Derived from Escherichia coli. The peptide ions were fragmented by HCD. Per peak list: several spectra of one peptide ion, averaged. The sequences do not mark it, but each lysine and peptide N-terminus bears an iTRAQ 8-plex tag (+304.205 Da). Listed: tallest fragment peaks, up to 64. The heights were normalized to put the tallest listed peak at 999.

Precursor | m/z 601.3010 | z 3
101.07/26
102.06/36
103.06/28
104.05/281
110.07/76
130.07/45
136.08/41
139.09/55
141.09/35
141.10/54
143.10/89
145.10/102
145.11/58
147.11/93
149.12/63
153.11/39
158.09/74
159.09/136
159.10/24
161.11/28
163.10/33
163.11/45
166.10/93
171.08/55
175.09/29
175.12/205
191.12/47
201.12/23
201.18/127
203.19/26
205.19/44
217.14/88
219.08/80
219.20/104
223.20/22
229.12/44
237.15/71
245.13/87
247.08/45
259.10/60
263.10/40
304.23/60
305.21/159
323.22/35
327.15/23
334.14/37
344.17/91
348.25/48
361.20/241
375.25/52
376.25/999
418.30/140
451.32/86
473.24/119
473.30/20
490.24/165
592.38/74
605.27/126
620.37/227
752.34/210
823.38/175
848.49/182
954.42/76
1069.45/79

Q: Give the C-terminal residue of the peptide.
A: Residue: arginine (R).

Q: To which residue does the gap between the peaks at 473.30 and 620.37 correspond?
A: The residue mass of phenylalanine (F) is 147.07, which matches the gap of 147.07.

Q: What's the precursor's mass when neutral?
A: Result 1800.881 Da; calc: (m/z − 1.00728) × 3.

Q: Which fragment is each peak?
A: 175.12 -> y(1), 361.20 -> y(2), 490.24 -> y(3), 605.27 -> y(4), 752.34 -> y(5), 823.38 -> y(6), 954.42 -> y(7), 1069.45 -> y(8), 376.25 -> b(1), 473.30 -> b(2), 620.37 -> b(3), 848.49 -> b(5), 158.09 -> y(1)-17, 344.17 -> y(2)-17, 348.25 -> a(1), 592.38 -> a(3), 201.12 -> internal LD-28, 217.14 -> internal PF-28, 219.08 -> internal DM-28, 229.12 -> internal LD, 245.13 -> internal PF, 247.08 -> internal DM, 263.10 -> internal FD, 334.14 -> internal AFD, 473.24 -> internal PFLD, 102.06 -> Imm-E, 104.05 -> Imm-M, 159.09 -> Imm-W, 305.21 -> tag ion

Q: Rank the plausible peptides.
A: APFLDMAFDEWR (prob. 0.99)

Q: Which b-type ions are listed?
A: b1, b2, b3 and b5.

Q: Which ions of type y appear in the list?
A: y1, y2, y3, y4, y5, y6, y7 and y8.

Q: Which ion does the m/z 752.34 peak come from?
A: That's y(5) at m/z 752.34, in other words the last 5 residues (FDEWR), charge 1+.

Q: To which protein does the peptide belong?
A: Uncharacterized oxidoreductase YohF (yohF, P33368), residues 94 to 105.